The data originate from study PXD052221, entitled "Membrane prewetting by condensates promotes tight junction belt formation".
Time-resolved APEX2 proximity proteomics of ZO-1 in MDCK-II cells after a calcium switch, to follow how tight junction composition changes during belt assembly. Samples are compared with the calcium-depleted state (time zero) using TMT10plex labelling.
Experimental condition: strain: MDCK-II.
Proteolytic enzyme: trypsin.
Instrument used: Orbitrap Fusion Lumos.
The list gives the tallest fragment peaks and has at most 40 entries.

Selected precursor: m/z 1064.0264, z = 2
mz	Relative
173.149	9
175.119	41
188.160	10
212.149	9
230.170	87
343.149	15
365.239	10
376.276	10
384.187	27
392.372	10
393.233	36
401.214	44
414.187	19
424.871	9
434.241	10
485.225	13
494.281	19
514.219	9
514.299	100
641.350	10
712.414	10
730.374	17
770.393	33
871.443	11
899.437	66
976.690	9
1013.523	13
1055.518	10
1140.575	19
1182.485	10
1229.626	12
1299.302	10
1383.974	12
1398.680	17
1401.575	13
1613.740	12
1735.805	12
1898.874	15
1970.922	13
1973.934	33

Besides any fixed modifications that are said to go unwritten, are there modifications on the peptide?
Yes. Mods: a TMT 6/10/11-plex tag on the N-terminus.

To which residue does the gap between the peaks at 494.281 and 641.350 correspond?
Gap 147.069: phenylalanine (F), residue mass 147.068.

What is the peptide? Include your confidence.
{"(+229.16)-YTFEEIQQETDIPER": "99%"}

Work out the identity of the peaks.
175.119 y(1), 230.170 intact tag, 365.239 a(1), 384.187 y(3)-17, 393.233 b(1), 401.214 y(3), 494.281 b(2), 514.299 y(4), 641.350 b(3), 730.374 y(6), 770.393 b(4), 871.443 a(5), 899.437 b(5), 1055.518 parent-17^2+, 1140.575 b(7), 1613.740 b(11)

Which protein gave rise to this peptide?
Cullin 3 (CUL3, A0A8C0SYN5), residues 611 to 625.

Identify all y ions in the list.
y1, y3, y4 and y6.

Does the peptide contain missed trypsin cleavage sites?
None were missed.